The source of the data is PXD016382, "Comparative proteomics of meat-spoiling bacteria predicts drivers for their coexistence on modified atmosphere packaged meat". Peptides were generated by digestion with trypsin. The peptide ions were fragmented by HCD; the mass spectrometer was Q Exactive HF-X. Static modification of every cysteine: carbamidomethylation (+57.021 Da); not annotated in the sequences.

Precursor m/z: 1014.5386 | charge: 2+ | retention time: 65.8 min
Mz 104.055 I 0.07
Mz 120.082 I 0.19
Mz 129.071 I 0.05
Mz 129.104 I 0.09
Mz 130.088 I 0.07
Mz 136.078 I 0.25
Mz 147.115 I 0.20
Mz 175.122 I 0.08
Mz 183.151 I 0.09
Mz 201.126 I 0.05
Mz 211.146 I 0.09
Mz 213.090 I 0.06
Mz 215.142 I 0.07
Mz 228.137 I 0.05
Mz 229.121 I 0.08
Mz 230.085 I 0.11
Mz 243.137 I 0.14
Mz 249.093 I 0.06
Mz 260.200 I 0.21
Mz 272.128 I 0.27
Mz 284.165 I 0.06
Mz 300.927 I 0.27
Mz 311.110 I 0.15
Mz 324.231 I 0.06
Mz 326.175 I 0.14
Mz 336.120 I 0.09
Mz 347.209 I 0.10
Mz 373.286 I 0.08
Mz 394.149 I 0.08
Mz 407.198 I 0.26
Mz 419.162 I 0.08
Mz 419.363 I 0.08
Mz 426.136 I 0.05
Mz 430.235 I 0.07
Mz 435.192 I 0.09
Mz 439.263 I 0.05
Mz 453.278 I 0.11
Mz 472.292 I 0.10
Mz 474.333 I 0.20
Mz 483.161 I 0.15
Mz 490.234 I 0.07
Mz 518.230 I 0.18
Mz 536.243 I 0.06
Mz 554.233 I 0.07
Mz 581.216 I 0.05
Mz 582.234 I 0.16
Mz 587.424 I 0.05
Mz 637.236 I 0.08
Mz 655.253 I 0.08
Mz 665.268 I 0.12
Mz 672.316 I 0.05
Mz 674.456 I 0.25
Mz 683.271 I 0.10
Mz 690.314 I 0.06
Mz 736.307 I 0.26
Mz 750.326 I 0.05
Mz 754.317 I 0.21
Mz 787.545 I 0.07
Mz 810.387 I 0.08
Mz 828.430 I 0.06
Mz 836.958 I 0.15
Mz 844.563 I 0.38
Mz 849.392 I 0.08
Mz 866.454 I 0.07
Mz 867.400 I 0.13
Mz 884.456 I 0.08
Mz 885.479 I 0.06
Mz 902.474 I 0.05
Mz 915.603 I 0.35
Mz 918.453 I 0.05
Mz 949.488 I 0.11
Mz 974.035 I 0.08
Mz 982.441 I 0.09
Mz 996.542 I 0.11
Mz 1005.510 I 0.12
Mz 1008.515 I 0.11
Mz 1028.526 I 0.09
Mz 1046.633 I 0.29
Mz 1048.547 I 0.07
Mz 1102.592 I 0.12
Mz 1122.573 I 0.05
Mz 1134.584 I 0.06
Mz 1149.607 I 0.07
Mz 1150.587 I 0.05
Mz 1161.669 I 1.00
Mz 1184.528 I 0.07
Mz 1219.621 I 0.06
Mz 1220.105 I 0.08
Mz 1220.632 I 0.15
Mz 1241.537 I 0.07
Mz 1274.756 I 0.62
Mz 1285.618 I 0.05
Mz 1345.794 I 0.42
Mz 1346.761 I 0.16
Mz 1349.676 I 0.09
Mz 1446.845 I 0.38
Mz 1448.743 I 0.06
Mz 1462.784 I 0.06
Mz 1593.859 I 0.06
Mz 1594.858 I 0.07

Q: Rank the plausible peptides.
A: VGDYM[Oxidation]TAIDMAGLSLTLIK - 0.99

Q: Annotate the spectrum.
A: 147.115 y1 | 260.200 y2 | 373.286 y3 | 474.333 y4 | 587.424 y5 | 674.456 y6 | 787.545 y7 | 844.563 y8 | 915.603 y9 | 1046.633 y10 | 1161.669 y11 | 1274.756 y12 | 1345.794 y13 | 1446.845 y14 | 1593.859 y15 | 272.128 b3 | 435.192 b4 | 582.234 b5 | 683.271 b6 | 754.317 b7 | 867.400 b8 | 982.441 b9 | 1184.528 b11 | 1241.537 b12 | 130.088 y1-NH3 | 518.230 b5-CH4SO | 665.268 b6-H2O | 690.314 b7-CH4SO | 736.307 b7-H2O | 849.392 b8-H2O | 129.104 a2 | 407.198 a4 | 554.233 a5 | 201.126 LS internal | 215.142 LT internal | 229.121 ID internal | 249.093 M[Oxidation]T internal | 311.110 YM[Oxidation] internal | 426.136 DYM[Oxidation] internal | 483.161 GDYM[Oxidation] internal | 104.055 Imm-M | 136.078 Imm-Y | 1594.858 y15+i

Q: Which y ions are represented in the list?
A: y1, y2, y3, y4, y5, y6, y7, y8, y9, y10, y11, y12, y13, y14 and y15.

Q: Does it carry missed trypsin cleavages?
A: It has none.

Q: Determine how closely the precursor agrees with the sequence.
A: That is an error of +15.2 ppm, since the calculated m/z is 1014.5232.